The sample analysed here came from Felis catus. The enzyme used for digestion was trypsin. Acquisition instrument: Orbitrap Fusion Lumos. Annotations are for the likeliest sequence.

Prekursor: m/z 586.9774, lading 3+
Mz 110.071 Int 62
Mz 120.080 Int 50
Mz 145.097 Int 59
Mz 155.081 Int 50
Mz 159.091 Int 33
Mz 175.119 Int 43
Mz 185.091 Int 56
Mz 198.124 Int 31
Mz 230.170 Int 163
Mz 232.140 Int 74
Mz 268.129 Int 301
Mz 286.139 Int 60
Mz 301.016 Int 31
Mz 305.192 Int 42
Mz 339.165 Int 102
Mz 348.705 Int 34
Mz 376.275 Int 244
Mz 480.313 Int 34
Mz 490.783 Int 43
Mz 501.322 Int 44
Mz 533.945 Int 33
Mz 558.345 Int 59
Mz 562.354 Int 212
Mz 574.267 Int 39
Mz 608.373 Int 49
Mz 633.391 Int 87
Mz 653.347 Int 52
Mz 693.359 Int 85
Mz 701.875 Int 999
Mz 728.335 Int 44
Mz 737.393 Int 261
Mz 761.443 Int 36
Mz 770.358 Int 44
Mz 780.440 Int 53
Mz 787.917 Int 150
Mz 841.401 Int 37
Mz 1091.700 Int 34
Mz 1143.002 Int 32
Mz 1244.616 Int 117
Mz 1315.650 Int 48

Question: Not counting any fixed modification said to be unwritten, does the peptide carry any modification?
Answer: Yes. Present: acetylation on the N-terminus, carbamidomethylation on C9 and a TMT 6/10/11-plex tag on K13.

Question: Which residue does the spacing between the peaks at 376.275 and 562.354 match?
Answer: The gap is 186.079, which matches tryptophan (W), residue mass 186.079.

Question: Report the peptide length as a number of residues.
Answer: 13 amino acid residues.

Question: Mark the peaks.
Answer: Imm-W 159.091 | b2 185.091 | tag ion 230.170 | b3-H2O 268.129 | b3 286.139 | b4-H2O 339.165 | y1 376.275 | y2 562.354 | y3 633.391 | y8++ 653.347 | y9-NH3++ 693.359 | y9++ 701.875 | y10++ 737.393 | y4 761.443 | int(PLRDC(+57.02)Q) 770.358 | y11++ 787.917

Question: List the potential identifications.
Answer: (+42.01)-AATAPLRDC(+57.02)QAWK(+229.16)
Confidence in the match: 99%

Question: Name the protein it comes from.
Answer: Tetratricopeptide repeat protein 38 (TTC38, A0ABI8A2M0), residues 2 to 14.

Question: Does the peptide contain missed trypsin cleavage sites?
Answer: 1 found, after R7.